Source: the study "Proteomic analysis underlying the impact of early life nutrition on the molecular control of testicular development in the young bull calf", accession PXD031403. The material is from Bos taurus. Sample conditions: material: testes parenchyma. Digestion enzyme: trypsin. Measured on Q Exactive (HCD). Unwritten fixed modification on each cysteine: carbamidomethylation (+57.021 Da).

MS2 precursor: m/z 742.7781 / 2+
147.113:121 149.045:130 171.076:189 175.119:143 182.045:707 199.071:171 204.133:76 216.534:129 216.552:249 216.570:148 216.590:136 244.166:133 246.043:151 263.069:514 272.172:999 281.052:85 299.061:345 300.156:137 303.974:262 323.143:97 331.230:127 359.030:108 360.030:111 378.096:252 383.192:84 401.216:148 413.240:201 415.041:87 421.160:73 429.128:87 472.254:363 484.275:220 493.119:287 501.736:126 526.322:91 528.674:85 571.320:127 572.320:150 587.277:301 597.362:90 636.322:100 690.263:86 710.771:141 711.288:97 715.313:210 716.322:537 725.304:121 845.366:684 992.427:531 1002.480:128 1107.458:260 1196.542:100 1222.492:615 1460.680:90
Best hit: DM(+15.99)DDFEEDAEPR [near certain]
Explained intensity: 50%
Cleavages seen: 10 of 11
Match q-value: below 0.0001
Fragment assignments: y2 at 272.17 | y7 at 845.37 | y10 at 1222.49 | y6 at 716.32 | y8 at 992.43 | b2 at 263.07 | y4 at 472.25 | y5 at 587.28 | b4 at 493.12 | y9 at 1107.46 | b3 at 378.10 | b2-CH4SO at 199.07 | y3 at 401.22 | y1 at 175.12 | b4-CH4SO at 429.13